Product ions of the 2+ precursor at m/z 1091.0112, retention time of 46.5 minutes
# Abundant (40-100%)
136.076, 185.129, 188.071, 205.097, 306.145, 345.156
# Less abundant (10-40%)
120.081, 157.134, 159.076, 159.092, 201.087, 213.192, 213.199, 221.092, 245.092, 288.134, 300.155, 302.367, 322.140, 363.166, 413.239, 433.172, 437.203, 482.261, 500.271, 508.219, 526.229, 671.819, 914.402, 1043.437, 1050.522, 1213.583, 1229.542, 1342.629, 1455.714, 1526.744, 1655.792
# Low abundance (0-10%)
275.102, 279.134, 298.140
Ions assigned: 205.097 [y1 +W] | 306.145 [y2 +T] | 363.166 [y3 +G] | 526.229 [y4 +Y] | 185.129 [b2 +LA] | 413.239 [b4 +LD] | 500.271 [b5 +S] | 1050.522 [b10] | 1213.583 [b11 +Y] | 1342.629 [b12 +E] | 671.819 [b12^2+] | 1455.714 [b13 +L] | 1526.744 [b14 +A] | 1655.792 [b15 +E] | 288.134 [y2-H2O] | 345.156 [y3-H2O] | 508.219 [y4-H2O] | 482.261 [b5-H2O] | 157.134 [a2] | 159.076 [internal-GT] | 201.087 [internal-AE] | 221.092 [internal-YG] | 300.155 [internal-ALD] | 322.140 [internal-YGT] | 136.076 [imm. Y] | 159.092 [imm. W]
Sequence: LALDSIEGNHYELAEYGTW
Reliability: almost certain
Monoisotopic mass: 2180.0062 Da
Intensity explained: 75%
Backbone bonds with an ion: 12 of 18
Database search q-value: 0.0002
Cleavage: one end was not made by the enzyme
Order not fixed by the main ion series: L1-A2, L3-D4, I6-H10

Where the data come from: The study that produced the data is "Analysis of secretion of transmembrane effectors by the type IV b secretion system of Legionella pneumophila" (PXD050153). This one is from Legionella pneumophila. Digestion: trypsin. Instrument used: Q Exactive. Fragmentation used: HCD.